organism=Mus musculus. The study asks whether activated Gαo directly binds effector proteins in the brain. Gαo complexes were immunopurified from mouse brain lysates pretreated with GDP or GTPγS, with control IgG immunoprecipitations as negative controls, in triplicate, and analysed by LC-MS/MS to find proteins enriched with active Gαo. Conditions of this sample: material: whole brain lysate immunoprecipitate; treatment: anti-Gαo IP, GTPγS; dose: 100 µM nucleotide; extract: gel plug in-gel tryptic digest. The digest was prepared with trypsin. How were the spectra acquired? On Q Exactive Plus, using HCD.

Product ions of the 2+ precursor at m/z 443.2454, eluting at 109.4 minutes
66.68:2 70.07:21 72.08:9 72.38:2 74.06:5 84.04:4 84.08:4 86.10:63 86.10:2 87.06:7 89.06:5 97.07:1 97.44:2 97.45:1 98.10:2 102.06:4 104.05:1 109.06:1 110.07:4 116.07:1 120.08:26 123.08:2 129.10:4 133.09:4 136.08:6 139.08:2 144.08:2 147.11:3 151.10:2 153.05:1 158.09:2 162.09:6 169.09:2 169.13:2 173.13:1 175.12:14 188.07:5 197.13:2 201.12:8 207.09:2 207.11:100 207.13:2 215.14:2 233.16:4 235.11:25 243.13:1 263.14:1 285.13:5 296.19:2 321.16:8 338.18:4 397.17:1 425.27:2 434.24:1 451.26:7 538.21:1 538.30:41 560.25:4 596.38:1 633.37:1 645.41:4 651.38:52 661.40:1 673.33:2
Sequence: SFLSLYR 0.99
Calculated monoisotopic mass: 884.4756 Da; Precursor error: +0.7 ppm; Explained intensity: 70%; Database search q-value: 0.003; Measured neutral mass: 884.476 Da; Termini: one end was not made by the enzyme; Order not shown by the fragments: S1-F2
Fragment matches:
86.10,L/I immonium
120.08,F immonium
136.08,Y immonium
158.09,y1-NH3
173.13,internal LS-CO
175.12,y1
201.12,internal LS
207.11,a2
235.11,b2
321.16,y2-NH3
338.18,y2
434.24,precursor-H2O++
451.26,y3
538.30,y4
633.37,y5-H2O
651.38,y5